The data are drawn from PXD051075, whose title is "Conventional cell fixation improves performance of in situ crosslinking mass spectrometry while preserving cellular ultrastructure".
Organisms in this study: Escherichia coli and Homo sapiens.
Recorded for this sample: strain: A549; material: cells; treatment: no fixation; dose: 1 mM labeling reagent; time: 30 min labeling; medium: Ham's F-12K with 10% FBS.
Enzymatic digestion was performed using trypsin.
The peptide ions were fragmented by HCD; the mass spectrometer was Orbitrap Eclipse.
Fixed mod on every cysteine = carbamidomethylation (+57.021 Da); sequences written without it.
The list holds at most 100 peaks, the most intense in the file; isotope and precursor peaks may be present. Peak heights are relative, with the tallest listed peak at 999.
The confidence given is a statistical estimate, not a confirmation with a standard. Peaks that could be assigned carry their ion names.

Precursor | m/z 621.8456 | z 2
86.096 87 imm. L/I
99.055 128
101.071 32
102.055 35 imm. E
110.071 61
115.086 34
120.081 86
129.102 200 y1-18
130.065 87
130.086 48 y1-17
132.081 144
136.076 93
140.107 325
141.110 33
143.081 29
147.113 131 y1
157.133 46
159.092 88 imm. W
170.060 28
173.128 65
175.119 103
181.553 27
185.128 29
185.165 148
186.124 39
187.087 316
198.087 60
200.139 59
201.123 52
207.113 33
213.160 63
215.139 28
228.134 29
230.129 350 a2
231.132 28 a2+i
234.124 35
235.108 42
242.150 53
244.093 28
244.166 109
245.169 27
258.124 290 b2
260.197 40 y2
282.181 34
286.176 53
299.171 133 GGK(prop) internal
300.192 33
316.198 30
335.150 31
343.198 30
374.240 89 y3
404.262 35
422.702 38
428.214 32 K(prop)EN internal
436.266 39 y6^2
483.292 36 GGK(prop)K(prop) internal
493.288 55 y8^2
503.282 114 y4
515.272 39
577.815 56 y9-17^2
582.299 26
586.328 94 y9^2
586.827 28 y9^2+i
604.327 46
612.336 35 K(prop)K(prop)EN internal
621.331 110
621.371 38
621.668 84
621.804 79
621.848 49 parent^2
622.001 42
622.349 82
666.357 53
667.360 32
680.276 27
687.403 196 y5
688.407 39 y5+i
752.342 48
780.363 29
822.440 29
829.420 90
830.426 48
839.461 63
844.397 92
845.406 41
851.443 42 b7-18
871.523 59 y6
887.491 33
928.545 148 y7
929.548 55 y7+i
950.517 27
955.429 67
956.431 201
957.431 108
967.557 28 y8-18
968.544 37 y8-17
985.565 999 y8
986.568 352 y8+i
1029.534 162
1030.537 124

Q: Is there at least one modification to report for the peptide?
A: Yes. To report: propionylation on K5 and propionylation on K6.

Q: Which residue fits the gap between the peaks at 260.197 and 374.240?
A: The match is asparagine (N): gap 114.043, residue mass 114.043.

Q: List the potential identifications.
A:
1. AWGGK(prop)K(prop)ENLK (probable)

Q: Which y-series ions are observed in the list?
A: y1, y2, y3, y4, y5, y6, y7, y8 and y9.

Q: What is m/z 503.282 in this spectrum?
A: The identity of the m/z 503.282 peak is y4: the last 4 residues (ENLK), charge 1+.

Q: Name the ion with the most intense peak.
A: m/z 985.565 = y8; the last 8 residues (GGKKENLK), charge 1+.